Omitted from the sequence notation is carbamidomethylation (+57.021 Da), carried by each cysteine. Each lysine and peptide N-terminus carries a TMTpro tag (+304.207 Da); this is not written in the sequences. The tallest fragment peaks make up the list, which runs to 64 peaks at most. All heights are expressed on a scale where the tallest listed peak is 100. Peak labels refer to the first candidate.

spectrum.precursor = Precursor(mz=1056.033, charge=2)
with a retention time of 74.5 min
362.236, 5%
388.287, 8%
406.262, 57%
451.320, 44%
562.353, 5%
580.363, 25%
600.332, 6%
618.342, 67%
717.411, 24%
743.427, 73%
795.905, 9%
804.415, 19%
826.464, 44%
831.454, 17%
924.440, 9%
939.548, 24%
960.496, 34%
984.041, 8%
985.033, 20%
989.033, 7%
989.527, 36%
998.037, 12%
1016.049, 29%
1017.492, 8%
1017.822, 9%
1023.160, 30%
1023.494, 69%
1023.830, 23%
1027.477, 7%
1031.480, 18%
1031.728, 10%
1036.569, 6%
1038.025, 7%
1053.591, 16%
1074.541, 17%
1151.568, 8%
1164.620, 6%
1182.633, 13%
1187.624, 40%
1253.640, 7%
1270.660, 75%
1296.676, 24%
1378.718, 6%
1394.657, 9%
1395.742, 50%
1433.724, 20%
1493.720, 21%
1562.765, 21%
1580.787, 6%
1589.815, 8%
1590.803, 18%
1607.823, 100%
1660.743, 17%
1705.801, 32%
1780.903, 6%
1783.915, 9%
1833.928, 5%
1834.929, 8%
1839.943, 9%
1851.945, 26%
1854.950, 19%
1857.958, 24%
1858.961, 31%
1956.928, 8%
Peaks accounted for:
mz,ion
451.32,y1 +K
580.36,y2 +E
743.43,y3 +Y
924.44,y4 +T[Phospho]
1151.57,y6 +NI
1394.66,y8 +NE
1493.72,y9 +V
1705.80,y11 +PD
406.26,b1 +T
618.34,b3 +PD
717.41,b4 +V
831.45,b5 +N
960.50,b6 +E
1074.54,b7 +N
1187.62,b8 +I
1660.74,b11 +T[Phospho]YE
562.35,y2-H2O
826.46,y4-H3PO4
939.55,y5-H3PO4
1053.59,y6-H3PO4
1182.63,y7-H3PO4
1296.68,y8-H3PO4
1395.74,y9-H3PO4
1607.82,y11-H3PO4
804.42,y11-H3PO4++
600.33,b3-H2O
1270.66,b9-H3PO4
1433.72,b10-H3PO4
1562.77,b11-H3PO4
First choice: TPDVNENIT[Phospho]YEK [confident, 99%]
PTMs: phosphorylation on T9; Source protein: Uncharacterized protein (PF3D7_0522100, Q8I3P2); Order not shown by the fragments: P2-D3

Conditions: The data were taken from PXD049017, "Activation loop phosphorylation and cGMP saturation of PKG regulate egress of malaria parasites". The material is from Plasmodium falciparum 3D7. The study examines how stimulation loop phosphorylation (T695) and cGMP binding regulate the Plasmodium falciparum cGMP-dependent protein kinase PKG during egress. Schizonts from a PKG-GFP control line and rapamycin-treated T695A and T695E mutant lines were synchronised with compound 2, released for 15 minutes, and profiled by TMTpro 18-plex phosphoproteomics. All conditions are mixed in each run. Digested with trypsin. Measured on Orbitrap Eclipse (CID).